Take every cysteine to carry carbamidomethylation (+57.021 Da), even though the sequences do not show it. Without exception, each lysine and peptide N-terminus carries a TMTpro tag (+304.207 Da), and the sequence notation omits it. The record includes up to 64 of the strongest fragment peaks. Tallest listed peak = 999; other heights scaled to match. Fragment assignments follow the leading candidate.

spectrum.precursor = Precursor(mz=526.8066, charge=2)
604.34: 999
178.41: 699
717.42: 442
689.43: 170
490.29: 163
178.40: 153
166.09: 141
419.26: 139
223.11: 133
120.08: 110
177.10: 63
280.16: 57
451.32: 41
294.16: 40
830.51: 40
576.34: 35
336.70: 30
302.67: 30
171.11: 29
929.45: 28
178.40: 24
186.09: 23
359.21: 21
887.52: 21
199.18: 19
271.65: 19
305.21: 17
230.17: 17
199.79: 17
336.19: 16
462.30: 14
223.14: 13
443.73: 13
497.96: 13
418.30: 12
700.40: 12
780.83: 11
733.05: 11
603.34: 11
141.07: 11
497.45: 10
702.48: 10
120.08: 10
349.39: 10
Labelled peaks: 120.08 = imm. F, 166.09 = y1, 171.11 = internal LG, 186.09 = internal AN, 223.11 = y2, 305.21 = intact tag, 336.19 = y3, 419.26 = b1, 462.30 = a2, 490.29 = b2, 576.34 = a3, 604.34 = b3, 689.43 = a4, 700.40 = b4-NH3, 717.42 = b4, 830.51 = b5, 887.52 = b6
Peptide: NANILGF (99%)
Calculated monoisotopic mass: 1051.5987 Da
Protein match: Regulator of MON1-CCZ1 complex (RMC1, Q96DM3)
Residues: 110-116
Organism: Homo sapiens
Specificity: one end was not made by the enzyme
Residues the ladder does not order: none

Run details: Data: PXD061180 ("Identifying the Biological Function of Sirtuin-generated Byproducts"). Organism: Homo sapiens. Protein digestion was performed with trypsin. Fragmentation was carried out by HCD, with Orbitrap Fusion Lumos as the instrument.